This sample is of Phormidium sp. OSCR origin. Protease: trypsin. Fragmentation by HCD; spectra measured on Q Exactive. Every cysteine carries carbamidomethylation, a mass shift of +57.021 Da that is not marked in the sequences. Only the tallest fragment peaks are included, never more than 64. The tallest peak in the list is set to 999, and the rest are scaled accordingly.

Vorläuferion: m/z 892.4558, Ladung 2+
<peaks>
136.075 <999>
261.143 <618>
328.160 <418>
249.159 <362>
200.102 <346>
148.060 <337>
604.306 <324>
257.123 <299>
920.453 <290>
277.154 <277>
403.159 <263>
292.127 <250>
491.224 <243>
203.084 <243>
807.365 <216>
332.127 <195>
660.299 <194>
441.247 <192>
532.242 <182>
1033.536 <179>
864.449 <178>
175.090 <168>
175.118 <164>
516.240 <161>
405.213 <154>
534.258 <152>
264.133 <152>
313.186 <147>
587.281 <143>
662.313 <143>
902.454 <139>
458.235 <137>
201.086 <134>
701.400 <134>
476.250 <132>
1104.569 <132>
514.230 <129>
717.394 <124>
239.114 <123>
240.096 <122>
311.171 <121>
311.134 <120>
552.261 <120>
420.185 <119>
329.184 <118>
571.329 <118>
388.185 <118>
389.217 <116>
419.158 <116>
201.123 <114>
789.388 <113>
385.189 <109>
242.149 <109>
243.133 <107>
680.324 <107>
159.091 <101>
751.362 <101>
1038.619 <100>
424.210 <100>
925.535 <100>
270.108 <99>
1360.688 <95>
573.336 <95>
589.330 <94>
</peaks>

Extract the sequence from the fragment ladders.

The neutral mass of the precursor (m/z 892.4558, 2+) is 1782.897 Da.

y-ion ladder, read starting at the C-terminus, from H2O plus a proton (19.018):
y1 148.060: +129.042 = E
y2 261.143: +113.083 = L/I
y3 424.210: +163.067 = Y
y4 552.261: +128.051 = Q
y5 680.324: +128.063 = Q
y6 751.362: +71.038 = A
y7 864.449: +113.087 = L/I
Going from the last y ion to the whole peptide (MH+): 919.46 = a stretch that the mass alone does not identify

Series: b; read from: N-terminus; start: a proton (1.007):
b2 203.084: +202.077 = possibly A + M, or D + S, or T + T
b3 332.127: +129.043 = E
b4 419.158: +87.031 = S
b5 532.242: +113.084 = L/I
b6 660.299: +128.057 = Q
b7 807.365: +147.066 = F
b8 920.453: +113.088 = L/I
b9 1033.536: +113.083 = L/I
b10 1104.569: +71.033 = A
b12 1360.688: +256.119 = possibly Q + Q
From the final b ion to the whole peptide (MH+ minus water): 405.21 = a stretch that the mass alone does not identify

Combined: [gap 202.077]ESLQFLLAQQYLE. These steps give only the mass of each gap. Mass does not tell L from I, so L stands for either.

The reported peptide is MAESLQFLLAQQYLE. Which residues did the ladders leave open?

The gap of 202.077 is MA, calculated 202.078.
Its calculated mass is 1782.886 Da, and the precursor gives 1782.897.

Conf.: highly likely, 90%
Fragment ions: 136.075 imm Y, 148.060 y1, 175.090 a2, 200.102 internal AQ, 201.086 internal AE, 201.123 internal SL, 203.084 b2, 242.149 internal LQ, 243.133 y2-H2O, 249.159 internal YL-CO, 257.123 internal QQ, 261.143 y2, 264.133 internal QY-CO, 277.154 internal YL, 292.127 internal QY, 311.171 internal SLQ-H2O, 313.186 internal LAQ, 328.160 internal AQQ, 329.184 internal SLQ, 332.127 b3, 389.217 internal LQF, 405.213 internal QYL, 419.158 b4, 420.185 internal QQY, 424.210 y3, 441.247 internal LAQQ, 476.250 internal SLQF, 491.224 internal AQQY, 514.230 b5-H2O, 532.242 b5, 534.258 y4-H2O, 552.261 y4, 660.299 b6, 662.313 y5-H2O, 680.324 y5, 751.362 y6, 807.365 b7, 864.449 y7, 920.453 b8, 1033.536 b9, 1104.569 b10, 1360.688 b12